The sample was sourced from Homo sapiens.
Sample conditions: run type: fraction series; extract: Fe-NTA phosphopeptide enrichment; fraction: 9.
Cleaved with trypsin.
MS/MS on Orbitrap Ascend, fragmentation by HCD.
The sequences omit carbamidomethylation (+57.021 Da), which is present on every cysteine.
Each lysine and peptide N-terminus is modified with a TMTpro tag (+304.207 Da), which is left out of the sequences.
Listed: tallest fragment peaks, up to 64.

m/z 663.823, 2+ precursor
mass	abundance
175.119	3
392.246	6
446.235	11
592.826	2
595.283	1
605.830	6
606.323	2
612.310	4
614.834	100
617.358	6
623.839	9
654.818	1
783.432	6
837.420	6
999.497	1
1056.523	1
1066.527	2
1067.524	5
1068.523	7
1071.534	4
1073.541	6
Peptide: SPQPS[+79.9663]PSSR
Conf.: 0.99
PTMs: phosphorylation on S5; Molecular formula: C46[13C]7H89N14[15N]2O21P; Theoretical neutral mass: 1325.6301 Da; Intensity explained: 75%; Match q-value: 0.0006; Protein: FERM, ARHGEF and pleckstrin domain-containing protein 2 (FARP2, O94887); Neutral mass: 1325.631 Da; Residues whose order the peaks leave open: P2-Q3, P4-S5, P6-S8
Labelled peaks: 614.834 is prec-H3PO4 2+, 446.235 is y4, 617.358 is b3, 392.246 is b1, 837.420 is y8-H3PO4, 783.432 is b5-H3PO4, 612.310 is y6-H3PO4, 175.119 is y1, 654.818 is prec-H2O 2+